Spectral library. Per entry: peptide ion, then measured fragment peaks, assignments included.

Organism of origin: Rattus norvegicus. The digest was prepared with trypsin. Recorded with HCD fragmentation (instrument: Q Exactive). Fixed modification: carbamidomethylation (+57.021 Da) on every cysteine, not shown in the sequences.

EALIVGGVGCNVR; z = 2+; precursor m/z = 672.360
818.392: 100 (y8)
219.116: 87
917.461: 87 (y9)
201.087: 61 (b2)
314.171: 60 (b3)
155.118: 37
147.113: 26
175.119: 22 (y1)
605.283: 19 (y5)
1030.543: 19 (y10)
159.092: 19
854.438: 18
173.092: 18 (a2)
247.111: 17
761.375: 16 (y7)
185.166: 15 (internal IV-28)
604.292: 14
244.167: 13
199.181: 13 (internal LI-28)
183.114: 13
717.371: 13
427.256: 13 (b4)
919.459: 12
296.160: 11 (b3-18)
258.145: 11
183.150: 10
183.077: 10 (b2-18)
399.262: 10 (a4)
998.486: 10
965.472: 9
201.124: 9
258.109: 9
1225.593: 9
762.368: 8
347.192: 8
982.495: 8
213.160: 7 (internal IV)
227.176: 7 (internal LI)
381.251: 7
613.303: 7
How sure: secure

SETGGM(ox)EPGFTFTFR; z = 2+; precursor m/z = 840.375
972.492: 100 (y8)
175.119: 20 (y1)
642.320: 17
671.351: 15 (y5)
217.082: 14 (b2)
1101.531: 14 (y9)
300.805: 13
1075.568: 12
147.113: 11
723.340: 10
189.088: 10 (a2)
1076.592: 10
185.164: 10
469.315: 9
570.298: 8 (y4)
988.492: 8
277.087: 8 (internal M(ox)E)
230.114: 8
159.077: 8 (internal TG)
1090.540: 7
322.187: 7 (y2)
987.480: 7
216.099: 7 (internal TGG)
363.132: 7 (internal TGGM(ox))
430.239: 7
1005.534: 6
1299.627: 6
1091.524: 6
875.454: 6
423.238: 6 (y3)
300.157: 6
492.176: 6
213.087: 6
235.108: 6
1060.596: 6
1298.610: 5 (y12-64)
227.176: 5
1004.520: 5
159.091: 5
300.119: 5 (b3-18)
How sure: secure

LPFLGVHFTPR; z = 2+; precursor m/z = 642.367
332.108: 100
189.087: 83
839.428: 66
217.082: 62
611.318: 52
1067.540: 48
726.344: 36
448.255: 36
201.123: 33
391.234: 32
813.438: 26 (y7)
245.128: 21
217.134: 19
926.518: 19 (y8)
1073.585: 19 (y9)
154.050: 18
147.113: 17
171.076: 17
952.508: 16
657.347: 15 (y5)
358.213: 14 (b3)
183.149: 14 (a2)
211.145: 13 (b2)
417.198: 12
233.166: 10
245.077: 9
520.288: 9 (y4)
229.119: 9
373.221: 9 (y3)
445.192: 8
272.172: 6 (y2)
155.082: 6
314.099: 6
260.125: 6
227.065: 6
261.159: 5
953.524: 5
585.822: 5 (y10^2)
756.414: 5 (y6)
300.791: 5
How sure: secure

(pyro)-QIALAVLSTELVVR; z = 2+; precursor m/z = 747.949
409.245: 100 (b4)
916.544: 98 (y8)
480.280: 96 (b5)
803.460: 75 (y7)
1015.614: 59 (y9)
1086.653: 49 (y10)
381.250: 43 (a4)
175.119: 33 (y1)
579.348: 23 (b6)
199.181: 21
287.160: 20
296.161: 17 (b3)
300.792: 17
400.242: 16
716.425: 16 (y6)
984.513: 15
227.175: 15
219.113: 13
918.536: 13
233.165: 12
1217.640: 12
159.093: 11
274.187: 11 (y2)
147.113: 11
185.128: 11 (internal IA)
234.145: 10
615.380: 9 (y5)
185.165: 9 (internal VL-28)
486.342: 8 (y4)
382.238: 8
201.124: 8 (internal LS)
331.164: 8
766.415: 8
185.092: 8
488.321: 7
1219.649: 7
1218.658: 7
157.133: 7 (internal IA-28)
567.178: 7
213.160: 7 (internal VL)
How sure: secure

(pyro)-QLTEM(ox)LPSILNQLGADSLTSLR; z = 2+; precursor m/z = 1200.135
1684.922: 100 (y16)
602.248: 83 (b5)
1387.752: 50 (y13)
919.483: 48 (y9)
1274.668: 41 (y12)
378.132: 38 (internal TEM(ox))
455.213: 36 (b4)
584.238: 33 (b5-18)
676.399: 25 (y6)
715.331: 25 (b6)
1032.567: 23 (y10)
277.085: 22 (internal EM(ox))
1336.651: 18
437.203: 16 (b4-18)
175.119: 15 (y1)
791.424: 14 (y7)
476.282: 13 (y4)
1160.627: 13 (y11)
375.235: 12 (y3)
1667.897: 10 (y16-17)
1523.728: 10
1335.655: 9
616.263: 9
862.463: 8 (y8)
233.131: 8
1500.833: 8 (y14)
1798.006: 8 (y17)
1522.744: 8
653.361: 7 (internal PSILNQ)
1587.864: 7 (y15)
298.176: 7 (a3)
231.098: 7 (internal TE)
326.171: 7 (b3)
360.122: 7 (internal TEM(ox)-18)
842.962: 7 (y16^2)
259.097: 6
687.338: 6 (a6)
487.216: 6
411.260: 6 (internal LPSI)
1798.985: 6
How sure: secure